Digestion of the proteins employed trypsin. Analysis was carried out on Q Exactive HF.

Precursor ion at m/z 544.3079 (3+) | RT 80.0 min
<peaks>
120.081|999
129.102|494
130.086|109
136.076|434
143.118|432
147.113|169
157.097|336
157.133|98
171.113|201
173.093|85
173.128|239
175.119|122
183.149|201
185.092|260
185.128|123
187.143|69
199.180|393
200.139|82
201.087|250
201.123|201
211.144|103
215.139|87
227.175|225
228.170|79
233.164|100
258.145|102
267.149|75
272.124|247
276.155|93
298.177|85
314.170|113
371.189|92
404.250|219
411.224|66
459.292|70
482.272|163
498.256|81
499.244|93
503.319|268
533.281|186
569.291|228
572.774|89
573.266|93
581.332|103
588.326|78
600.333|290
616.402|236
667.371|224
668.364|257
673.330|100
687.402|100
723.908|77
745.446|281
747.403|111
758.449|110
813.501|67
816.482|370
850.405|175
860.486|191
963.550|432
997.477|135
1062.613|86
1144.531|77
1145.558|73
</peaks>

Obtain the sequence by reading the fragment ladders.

Precursor (3+) at m/z 544.3079: neutral mass 1629.902 Da.

y fragments, read from the C-terminus, starting with one water and one proton (19.018):
y1 147.113: +128.095 = K
y2 276.155: +129.042 = E
y3 404.250: +128.095 = K
y4 503.319: +99.069 = V
y5 616.402: +113.083 = L/I
y6 745.446: +129.044 = E
y7 816.482: +71.036 = A
y8 963.550: +147.068 = F
y9 1062.613: +99.063 = V
Whole peptide (MH+) minus the last y ion: 568.30 = a gap that this step does not resolve

b ladder, starting at 1.007 for a proton, read from the N-terminus:
b2 185.092: +184.085 = perhaps P + S (order unknown)
b3 298.177: +113.085 = L/I
b5 498.256: +200.079 = perhaps A + E (order unknown)
b6 569.291: +71.035 = A
b7 668.364: +99.073 = V

From these steps alone: [gap 184.085]L[gap 200.079]AVFAELVKEK. Mass does not tell L from I, so L stands for either.

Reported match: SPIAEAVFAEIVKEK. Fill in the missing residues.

Gap 184.085 -> SP (184.085)
Gap 200.079 -> AE (200.080)
The whole peptide comes to 1629.898 Da, against 1629.902 measured.

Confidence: 99%
Peak labels: 120.08 [F immonium] | 129.10 [y1-H2O] | 963.55 [y8] | 143.12 [internal AV-CO] | 816.48 [y7] | 157.10 [a2] | 745.45 [y6] | 503.32 [y4] | 185.09 [b2] | 668.36 [b7] | 201.09 [internal AE] | 272.12 [internal AEA] | 616.40 [y5] | 569.29 [b6] | 667.37 [y12++] | 404.25 [y3] | 171.11 [internal AV] | 183.15 [internal PI-CO] | 147.11 [y1] | 185.13 [internal IA] | 314.17 [internal IAE] | 130.09 [y1-NH3] | 581.33 [internal PIAEAV] | 211.14 [internal PI] | 258.15 [y2-H2O] | 157.13 [internal IA-CO] | 276.16 [y2] | 371.19 [internal AEAV] | 1062.61 [y9] | 298.18 [b3] | 173.09 [internal AE-CO] | 498.26 [b5] | 228.17 [internal VK] | 723.91 [y13++] | 411.22 [internal PIAE]